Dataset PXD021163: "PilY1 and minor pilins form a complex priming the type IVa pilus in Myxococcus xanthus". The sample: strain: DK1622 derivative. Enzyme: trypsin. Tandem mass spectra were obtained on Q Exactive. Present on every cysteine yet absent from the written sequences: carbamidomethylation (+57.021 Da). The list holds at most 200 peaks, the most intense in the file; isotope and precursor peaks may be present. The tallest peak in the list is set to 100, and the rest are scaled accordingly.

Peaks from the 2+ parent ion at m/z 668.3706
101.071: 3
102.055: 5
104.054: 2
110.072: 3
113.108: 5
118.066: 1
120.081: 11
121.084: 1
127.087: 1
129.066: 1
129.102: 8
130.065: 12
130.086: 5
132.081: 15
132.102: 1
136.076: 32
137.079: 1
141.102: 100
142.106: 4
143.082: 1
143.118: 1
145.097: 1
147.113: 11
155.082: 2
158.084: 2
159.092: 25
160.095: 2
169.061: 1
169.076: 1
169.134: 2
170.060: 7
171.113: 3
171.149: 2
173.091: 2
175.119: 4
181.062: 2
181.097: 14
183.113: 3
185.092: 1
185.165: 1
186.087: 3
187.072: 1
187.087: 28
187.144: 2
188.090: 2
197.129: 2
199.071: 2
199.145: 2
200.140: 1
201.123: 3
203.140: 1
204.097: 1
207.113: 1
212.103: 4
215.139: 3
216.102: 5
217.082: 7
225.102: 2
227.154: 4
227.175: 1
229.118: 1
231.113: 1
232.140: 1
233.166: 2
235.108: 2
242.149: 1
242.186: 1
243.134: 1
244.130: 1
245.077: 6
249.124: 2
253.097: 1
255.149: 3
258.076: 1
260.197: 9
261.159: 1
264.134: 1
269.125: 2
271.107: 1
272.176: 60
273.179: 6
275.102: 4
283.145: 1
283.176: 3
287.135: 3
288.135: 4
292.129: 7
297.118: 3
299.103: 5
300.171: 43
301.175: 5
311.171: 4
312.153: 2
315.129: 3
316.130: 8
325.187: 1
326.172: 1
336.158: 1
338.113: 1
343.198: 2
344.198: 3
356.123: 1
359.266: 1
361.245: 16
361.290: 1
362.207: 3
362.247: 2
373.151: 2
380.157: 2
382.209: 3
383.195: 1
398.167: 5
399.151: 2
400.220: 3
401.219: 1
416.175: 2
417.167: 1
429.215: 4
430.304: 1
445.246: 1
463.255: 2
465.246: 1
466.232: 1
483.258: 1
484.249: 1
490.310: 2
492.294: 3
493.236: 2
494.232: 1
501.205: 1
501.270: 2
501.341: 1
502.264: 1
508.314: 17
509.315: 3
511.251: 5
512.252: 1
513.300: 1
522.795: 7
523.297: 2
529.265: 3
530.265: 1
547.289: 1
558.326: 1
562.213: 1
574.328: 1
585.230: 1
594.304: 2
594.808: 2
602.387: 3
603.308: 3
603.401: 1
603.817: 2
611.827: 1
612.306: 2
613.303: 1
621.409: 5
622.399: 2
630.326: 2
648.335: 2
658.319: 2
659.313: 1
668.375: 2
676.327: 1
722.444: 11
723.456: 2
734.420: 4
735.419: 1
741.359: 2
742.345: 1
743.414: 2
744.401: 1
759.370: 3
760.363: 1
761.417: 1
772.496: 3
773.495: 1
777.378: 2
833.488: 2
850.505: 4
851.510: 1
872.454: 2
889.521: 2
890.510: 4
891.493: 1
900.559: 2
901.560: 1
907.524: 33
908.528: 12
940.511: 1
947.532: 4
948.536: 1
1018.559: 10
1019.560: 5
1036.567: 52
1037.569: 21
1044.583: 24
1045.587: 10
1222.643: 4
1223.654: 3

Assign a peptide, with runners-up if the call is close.
LWEGQTLFTLK, 0.99

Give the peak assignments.
ion	m/z
y_1+	147.113
y_2+	260.197
y_3+	361.245
y_4+	508.314
y_6+	722.444
y_7+	850.505
y_8+	907.524
y_9+	1036.567
y_10+	1222.643
y_10++	611.827
b_2+	300.171
b_3+	429.215
y_1-H2O+	129.102
y_1-NH3+	130.086
y_2-H2O+	242.186
y_8-H2O+	889.521
y_9-H2O+	1018.559
y_10-NH3++	603.308
a_2+	272.176
int EG-H2O	169.061
int GQ	186.087
int EG	187.072
int TL-CO	187.144
int TL-H2O	197.129
int TL	215.139
int FT-H2O	231.113
int LF-CO	233.166
int FT	249.124
int LF	261.159
int GQT-H2O	269.125
int GQT	287.135
int WE-CO	288.135
int EGQ-H2O	297.118
int EGQ	315.129
int WE	316.130
int QTL-H2O	325.187
int QTL	343.198
int TLF-H2O	344.198
int TLF	362.207
int WEG	373.151
int GQTL	400.220
int EGQT	416.175
int TLFT	463.255
immonium Q	101.071
immonium E	102.055
immonium F	120.081
immonium W	159.092
immonium F isotope	121.084
immonium W isotope	160.095
a_2+ isotope	273.179
b_2+ isotope	301.175
y_3+ isotope	362.247
y_4+ isotope	509.315
y_7+ isotope	851.510
y_8+ isotope	908.528
y_9-H2O+ isotope	1019.560
y_9+ isotope	1037.569
y_10+ isotope	1223.654

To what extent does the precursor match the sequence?
+2.4 ppm, based on a calculated m/z of 668.3690.

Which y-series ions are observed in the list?
y1, y2, y3, y4, y6, y7, y8, y9 and y10.

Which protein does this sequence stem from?
Exodeoxyribonuclease III (BHS09_25950, A0AAE6G365), residues 161 to 171.